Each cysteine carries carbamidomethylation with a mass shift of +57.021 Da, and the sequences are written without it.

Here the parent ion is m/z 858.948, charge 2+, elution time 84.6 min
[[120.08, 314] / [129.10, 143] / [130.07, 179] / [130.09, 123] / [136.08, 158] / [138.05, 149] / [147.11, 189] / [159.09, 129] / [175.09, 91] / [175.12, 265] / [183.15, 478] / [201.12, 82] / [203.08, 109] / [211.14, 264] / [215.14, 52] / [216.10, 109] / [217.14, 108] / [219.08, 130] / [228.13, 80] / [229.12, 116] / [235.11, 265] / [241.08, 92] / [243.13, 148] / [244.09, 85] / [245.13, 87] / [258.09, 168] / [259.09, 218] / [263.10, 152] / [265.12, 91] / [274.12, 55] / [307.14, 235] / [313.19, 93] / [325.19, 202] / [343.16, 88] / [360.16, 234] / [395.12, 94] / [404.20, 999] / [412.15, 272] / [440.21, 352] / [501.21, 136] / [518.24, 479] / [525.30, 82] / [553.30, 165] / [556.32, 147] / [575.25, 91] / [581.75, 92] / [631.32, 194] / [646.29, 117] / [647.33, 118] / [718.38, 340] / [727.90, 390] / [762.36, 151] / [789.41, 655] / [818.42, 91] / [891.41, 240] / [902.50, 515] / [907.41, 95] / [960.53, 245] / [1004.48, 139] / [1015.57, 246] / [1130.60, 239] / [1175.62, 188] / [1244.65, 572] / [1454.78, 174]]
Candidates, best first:
- DFPINDLLAATELER | 99%
PTMs: none
Elemental formula: C76H121N19O26
Calculated mass: 1715.8730 Da
Explained intensity: 40%
Bond coverage: 10 of 14
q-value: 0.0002
From protein: Dynein heavy chain, cytoplasmic (PSYICH_LOCUS14417, A0A9P0D5D5)
Residues: 339-353
Organism: Psylliodes chrysocephalus
Order not fixed by the main ion series: D1-F2, T11-E14
Peak identities:
- 175.12: y1
- 647.33: y5
- 718.38: y6
- 789.41: y7
- 902.50: y8
- 1015.57: y9
- 1130.60: y10
- 1244.65: y11
- 1454.78: y13
- 727.90: y13++
- 263.10: b2
- 360.16: b3
- 235.11: a2
- 325.19: internal PIN
- 343.16: internal IND
- 440.21: internal PIND
- 553.30: internal PINDL
- 120.08: immonium F

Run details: Organism of origin: Psylliodes chrysocephalus. Sample details: material: whole body, adult females (pool of 4). Proteins were subjected to digestion with trypsin. Setup: Q Exactive, HCD.